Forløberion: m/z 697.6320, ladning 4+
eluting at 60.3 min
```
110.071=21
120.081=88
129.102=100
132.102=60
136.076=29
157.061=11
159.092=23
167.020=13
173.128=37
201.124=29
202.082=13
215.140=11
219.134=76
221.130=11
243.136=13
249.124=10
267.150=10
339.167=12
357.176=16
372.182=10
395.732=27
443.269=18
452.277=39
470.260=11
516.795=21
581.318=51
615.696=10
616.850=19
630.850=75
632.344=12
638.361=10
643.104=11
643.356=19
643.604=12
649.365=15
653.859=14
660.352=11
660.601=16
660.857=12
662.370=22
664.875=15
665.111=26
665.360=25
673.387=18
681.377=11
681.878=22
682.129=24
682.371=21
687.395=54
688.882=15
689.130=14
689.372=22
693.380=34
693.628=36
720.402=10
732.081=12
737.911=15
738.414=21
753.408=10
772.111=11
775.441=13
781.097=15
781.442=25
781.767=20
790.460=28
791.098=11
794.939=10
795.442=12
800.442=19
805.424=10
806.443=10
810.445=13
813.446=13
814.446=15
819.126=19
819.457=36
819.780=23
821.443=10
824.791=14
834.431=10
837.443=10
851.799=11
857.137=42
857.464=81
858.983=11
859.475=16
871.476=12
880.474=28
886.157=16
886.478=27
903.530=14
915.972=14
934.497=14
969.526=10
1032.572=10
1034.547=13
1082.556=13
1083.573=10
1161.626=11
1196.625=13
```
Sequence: RKEFTKLEEVLTNKKTTFFGGNSI
Reliability: secure, 98%
Close rivals: none
Modifications: none | Elemental formula: C126H203N33O38 | Mass error: +0.8 ppm | Bond coverage: 17 of 23 | Species: Homo sapiens
Fragment annotation:
120.081 imm. F
132.102 y1+
201.124 y2-H2O+
219.134 y2+
372.182 y4-H2O+
395.732 b6++
443.269 b7-H2O++
452.277 b7++
516.795 b8++
581.318 b9++
615.696 b15+++
630.850 b10++
649.365 b16+++
662.370 b5+
687.395 b11++
693.380 precursor-NH3++++
693.628 precursor-NH3++++ isotope
732.081 b18+++
737.911 b12++
738.414 b12++ isotope
781.097 b19+++
790.460 b6+
794.939 b13++
795.442 b13++ isotope
805.424 y15-NH3++
819.126 b21+++
819.457 b21+++ isotope
857.137 b22+++
857.464 b22+++ isotope
858.983 b14++
886.157 b23+++
903.530 b7+
1032.572 b8+
1161.626 b9+

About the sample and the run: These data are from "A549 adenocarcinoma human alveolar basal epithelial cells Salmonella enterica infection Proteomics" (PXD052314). Species listed for the study: Escherichia coli and Homo sapiens. The peptides went into the measurement without being digested by a protease. For these measurements the instrument was Orbitrap Exploris 480 and fragmentation was done by HCD.